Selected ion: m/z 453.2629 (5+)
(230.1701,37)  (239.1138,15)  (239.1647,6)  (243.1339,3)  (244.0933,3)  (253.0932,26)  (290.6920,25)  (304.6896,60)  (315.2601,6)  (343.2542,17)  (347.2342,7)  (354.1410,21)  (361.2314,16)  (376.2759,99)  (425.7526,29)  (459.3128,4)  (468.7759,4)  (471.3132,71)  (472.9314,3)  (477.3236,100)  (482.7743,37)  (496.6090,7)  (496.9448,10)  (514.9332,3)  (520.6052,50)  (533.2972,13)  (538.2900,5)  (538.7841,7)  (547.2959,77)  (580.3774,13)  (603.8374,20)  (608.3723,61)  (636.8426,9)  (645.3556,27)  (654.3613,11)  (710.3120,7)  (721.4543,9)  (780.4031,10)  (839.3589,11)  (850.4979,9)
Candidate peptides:
* [+229.1629]-LQHLENELTHDIITK[+229.1629] (99%)
Calculated monoisotopic mass: 2261.2785 Da; Mass error: -0.2 ppm; Matched intensity: 89%; Bonds covered: 12 of 14; From protein: Alpha-1-antitrypsin (SERPINA1, P01009); Location: 284-298; Protein's organism: Homo sapiens; Measured neutral mass: 2261.278 Da; Order not fixed by the main ion series: H10-D11
Matched peaks:
* 376.2759 = y1+
* 477.3236 = y2+
* 239.1647 = y2++
* 343.2542 = b1+
* 471.3132 = b2+
* 608.3723 = b3+
* 304.6896 = b3++
* 721.4543 = b4+
* 361.2314 = b4++
* 850.4979 = b5+
* 425.7526 = b5++
* 482.7743 = b6++
* 547.2959 = b7++
* 603.8374 = b8++
* 654.3613 = b9++
* 780.4031 = b11++
* 520.6052 = b11+++
* 459.3128 = y2-H2O+
* 538.2900 = b7-H2O++
* 538.7841 = b7-NH3++
* 645.3556 = b9-H2O++
* 315.2601 = a1+
* 580.3774 = a3+
* 239.1138 = internal-TH
* 243.1339 = internal-LE
* 244.0933 = internal-EN
* 253.0932 = internal-HD
* 354.1410 = internal-THD
* 230.1701 = tag ion

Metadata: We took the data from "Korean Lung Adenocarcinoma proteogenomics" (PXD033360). The sample was taken from Homo sapiens. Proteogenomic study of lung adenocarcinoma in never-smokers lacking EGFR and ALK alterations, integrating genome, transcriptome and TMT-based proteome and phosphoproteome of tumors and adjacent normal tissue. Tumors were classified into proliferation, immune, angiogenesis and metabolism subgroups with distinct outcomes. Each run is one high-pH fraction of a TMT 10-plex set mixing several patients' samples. Recorded for this sample: material: lung tissue; clinical group: never-smoker lung adenocarcinoma without EGFR or ALK alteration; extract: tryptic peptides, high-pH reversed-phase fraction, global proteome; fraction: 17. Digestion protease: trypsin. The instrument was Q Exactive, and the fragmentation method was HCD.